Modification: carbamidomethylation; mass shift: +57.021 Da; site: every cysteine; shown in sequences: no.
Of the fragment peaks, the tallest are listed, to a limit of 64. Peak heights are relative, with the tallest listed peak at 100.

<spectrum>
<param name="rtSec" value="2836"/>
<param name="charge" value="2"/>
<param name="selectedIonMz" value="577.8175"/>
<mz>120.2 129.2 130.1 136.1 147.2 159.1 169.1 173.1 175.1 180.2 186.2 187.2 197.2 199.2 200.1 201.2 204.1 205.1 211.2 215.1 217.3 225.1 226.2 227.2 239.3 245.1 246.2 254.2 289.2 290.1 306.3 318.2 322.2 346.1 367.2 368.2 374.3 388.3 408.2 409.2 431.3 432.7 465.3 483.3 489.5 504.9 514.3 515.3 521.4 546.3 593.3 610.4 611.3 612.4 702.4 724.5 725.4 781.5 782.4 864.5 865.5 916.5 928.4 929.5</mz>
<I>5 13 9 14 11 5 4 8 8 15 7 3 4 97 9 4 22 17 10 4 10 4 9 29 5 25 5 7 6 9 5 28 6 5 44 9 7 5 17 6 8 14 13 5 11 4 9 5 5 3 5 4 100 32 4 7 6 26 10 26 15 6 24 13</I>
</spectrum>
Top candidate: LIM(ox)GLPFYGK (confidence 0.99)
Mods: oxidation on M3 | Theoretical neutral mass: 1153.6206 Da | Bonds covered: 9 of 9 | Measured neutral mass: 1153.620 Da
Fragment annotation:
147.2: y1
204.1: y2
367.2: y3
514.3: y4
611.3: y5
306.3: y5(2+)
724.5: y6
781.5: y7
928.4: y8
521.4: y9(2+)
227.2: b2
374.3: b3
431.3: b4
129.2: y1-H2O
186.2: y2-H2O
593.3: y5-H2O
199.2: a2
120.2: imm. F
136.1: imm. Y
368.2: y3 iso1
612.4: y5 iso1
782.4: y7 iso1
929.5: y8 iso1

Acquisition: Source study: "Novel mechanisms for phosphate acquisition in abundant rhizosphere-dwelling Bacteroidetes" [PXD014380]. The sample comes from Flavobacterium sp. 316. Cultures in Minimal A medium (glucose) with 1.4 mM or 50 µM KH2PO4, harvested mid-exponential (~18 h); tryptic peptides, nanoLC reversed phase C18 (PepMap), Orbitrap Fusion, HCD with ion trap MS2, label-free quantification (MaxQuant). Sample conditions: strain: DSM2064 (UW101); treatment: phosphate replete; dose: 1.4 mM KH2PO4; medium: Minimal A medium with glucose. Digestion was done with trypsin. Mass spectrometer used: Orbitrap Fusion ETD. Fragment m/z values are accurate only to about 0.5.